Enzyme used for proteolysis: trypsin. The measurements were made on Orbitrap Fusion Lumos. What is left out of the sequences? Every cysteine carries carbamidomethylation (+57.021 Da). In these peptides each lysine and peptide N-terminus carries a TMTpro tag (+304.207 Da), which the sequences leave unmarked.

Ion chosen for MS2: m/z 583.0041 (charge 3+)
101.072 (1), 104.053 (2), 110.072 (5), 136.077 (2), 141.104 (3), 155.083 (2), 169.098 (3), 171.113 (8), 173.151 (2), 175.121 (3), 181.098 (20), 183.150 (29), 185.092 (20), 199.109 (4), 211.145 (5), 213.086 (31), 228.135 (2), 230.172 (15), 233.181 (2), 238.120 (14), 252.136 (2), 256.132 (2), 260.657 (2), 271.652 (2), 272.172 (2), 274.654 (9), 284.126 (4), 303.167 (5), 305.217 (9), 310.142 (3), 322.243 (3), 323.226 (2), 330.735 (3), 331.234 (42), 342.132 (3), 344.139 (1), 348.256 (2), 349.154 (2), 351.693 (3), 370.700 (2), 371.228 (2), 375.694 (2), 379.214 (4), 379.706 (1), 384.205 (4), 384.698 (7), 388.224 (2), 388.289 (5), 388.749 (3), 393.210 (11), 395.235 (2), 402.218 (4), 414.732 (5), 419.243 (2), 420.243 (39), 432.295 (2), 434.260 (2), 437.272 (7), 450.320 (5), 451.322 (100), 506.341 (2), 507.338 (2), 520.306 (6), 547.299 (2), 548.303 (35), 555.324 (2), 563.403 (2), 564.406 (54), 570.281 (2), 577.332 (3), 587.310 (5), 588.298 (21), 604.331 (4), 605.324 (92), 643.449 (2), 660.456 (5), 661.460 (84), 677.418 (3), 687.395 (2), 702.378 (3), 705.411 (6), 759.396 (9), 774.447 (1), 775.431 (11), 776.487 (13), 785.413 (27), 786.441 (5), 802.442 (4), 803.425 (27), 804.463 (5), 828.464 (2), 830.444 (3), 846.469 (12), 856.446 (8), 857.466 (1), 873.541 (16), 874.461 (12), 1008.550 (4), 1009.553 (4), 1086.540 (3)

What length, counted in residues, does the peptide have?
The peptide is 11 residues long.

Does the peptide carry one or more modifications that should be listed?
The answer is no.

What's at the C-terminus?
Lysine, i.e. K.

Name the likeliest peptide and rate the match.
{"DQGPTAPDPLK": "near certain"}

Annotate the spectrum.
451.322,y1
564.406,y2
661.460,y3
331.234,y3++
776.487,y4
388.749,y4++
873.541,y5
437.272,y5++
420.243,b1
548.303,b2
605.324,b3
702.378,b4
803.425,b5
874.461,b6
1086.540,b8
643.449,y3-H2O
587.310,b3-H2O
588.298,b3-NH3
785.413,b5-H2O
856.446,b6-H2O
520.306,a2
775.431,a5
846.469,a6
577.332,p-NH3+++
141.104,internal-AP-CO
155.083,internal-GP
169.098,internal-AP
171.113,internal-PT-CO
181.098,internal-PT-H2O
183.150,internal-PL-CO
185.092,internal-PD-CO
199.109,internal-PT
211.145,internal-PL
213.086,internal-PD
238.120,internal-GPT-H2O
256.132,internal-GPT
284.126,internal-APD
310.142,internal-PDP
101.072,imm(Q)
305.217,intact tag

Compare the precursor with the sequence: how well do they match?
The mass error is +5.5 ppm, as the calculated m/z is 583.0009.